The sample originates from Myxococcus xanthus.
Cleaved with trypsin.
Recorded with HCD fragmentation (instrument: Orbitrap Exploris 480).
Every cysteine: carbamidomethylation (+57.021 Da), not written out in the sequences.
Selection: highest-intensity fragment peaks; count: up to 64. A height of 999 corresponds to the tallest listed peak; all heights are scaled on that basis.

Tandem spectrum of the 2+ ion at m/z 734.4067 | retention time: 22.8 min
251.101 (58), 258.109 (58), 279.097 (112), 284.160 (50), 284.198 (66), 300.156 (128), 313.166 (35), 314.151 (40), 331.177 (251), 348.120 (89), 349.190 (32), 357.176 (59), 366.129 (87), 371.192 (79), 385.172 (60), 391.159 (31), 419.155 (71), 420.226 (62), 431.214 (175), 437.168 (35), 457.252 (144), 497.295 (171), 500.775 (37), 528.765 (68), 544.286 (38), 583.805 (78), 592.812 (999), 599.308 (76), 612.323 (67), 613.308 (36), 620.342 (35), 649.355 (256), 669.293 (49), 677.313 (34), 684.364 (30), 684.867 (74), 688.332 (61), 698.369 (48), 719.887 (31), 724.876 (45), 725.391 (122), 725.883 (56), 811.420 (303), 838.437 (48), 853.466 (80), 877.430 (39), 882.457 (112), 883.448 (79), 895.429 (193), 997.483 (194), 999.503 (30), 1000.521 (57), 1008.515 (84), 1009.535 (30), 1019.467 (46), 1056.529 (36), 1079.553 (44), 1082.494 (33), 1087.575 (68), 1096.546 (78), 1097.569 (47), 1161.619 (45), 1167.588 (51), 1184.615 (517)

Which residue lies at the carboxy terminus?
K = lysine.

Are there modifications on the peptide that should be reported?
No, there is none to report.

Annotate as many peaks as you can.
{"592.812": "y10++", "1184.615": "y10", "649.355": "y11++", "497.295": "y4", "853.466": "y7", "583.805": "y10-H2O++", "684.867": "y12++", "1087.575": "y9", "612.323": "y5", "284.198": "b3", "688.332": "int PSFQLD", "357.176": "int QLD", "1000.521": "y8", "725.883": "precursor-NH3++", "1167.588": "y10-NH3", "544.286": "y9++", "500.775": "y8++"}

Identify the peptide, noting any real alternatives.
VALPSFQLDGHRK
Probability correct: 99%
Likely also present: LDAAVDAPAWPGAGR [z=2] - b3 300.156, b4 371.192, y5 457.252, y8 811.420, y9 882.457, y10 997.483